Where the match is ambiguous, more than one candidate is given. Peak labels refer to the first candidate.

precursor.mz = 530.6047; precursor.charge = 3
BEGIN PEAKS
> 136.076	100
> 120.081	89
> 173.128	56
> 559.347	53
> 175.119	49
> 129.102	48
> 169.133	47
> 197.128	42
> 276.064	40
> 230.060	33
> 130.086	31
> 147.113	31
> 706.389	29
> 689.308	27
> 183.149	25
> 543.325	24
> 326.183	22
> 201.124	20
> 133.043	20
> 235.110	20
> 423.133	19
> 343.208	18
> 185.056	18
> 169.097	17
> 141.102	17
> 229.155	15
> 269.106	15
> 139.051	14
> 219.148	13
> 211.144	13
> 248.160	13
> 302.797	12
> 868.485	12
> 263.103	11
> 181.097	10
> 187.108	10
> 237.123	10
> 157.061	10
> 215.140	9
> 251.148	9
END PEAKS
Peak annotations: 147.11 [y1] | 248.16 [y2] | 559.35 [y5] | 868.49 [y8] | 276.06 [b2] | 423.13 [b3] | 129.10 [y1-H2O] | 130.09 [y1-NH3] | 706.39 [y13-H2O^2+] | 133.04 [a1] | 120.08 [imm(F)]
Suggested sequence: C(+57.02)DFVSIATHPTITK, probability 0.90
PTMs: carbamidomethylation on C1; Chemical formula: C70H112N18O22S; Calculated mass: 1588.7919 Da; Error: +0.2 ppm; Explained intensity: 36%; Bond coverage: 6 of 13; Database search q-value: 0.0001; Protein: Bifunctional protein HldE (hldE, B4EW46); Species: Proteus mirabilis

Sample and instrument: The study's record names Candida albicans and Proteus mirabilis HI4320. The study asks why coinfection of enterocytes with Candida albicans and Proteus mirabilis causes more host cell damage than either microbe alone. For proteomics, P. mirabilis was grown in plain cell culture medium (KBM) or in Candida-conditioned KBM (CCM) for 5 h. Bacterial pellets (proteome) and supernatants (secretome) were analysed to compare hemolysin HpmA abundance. Conditions of this sample: strain: HI4320; medium: KBM cell culture medium; treatment: none (unconditioned medium); time: 5 h. Digestion enzyme: trypsin. The mass spectrometer was Q Exactive HF.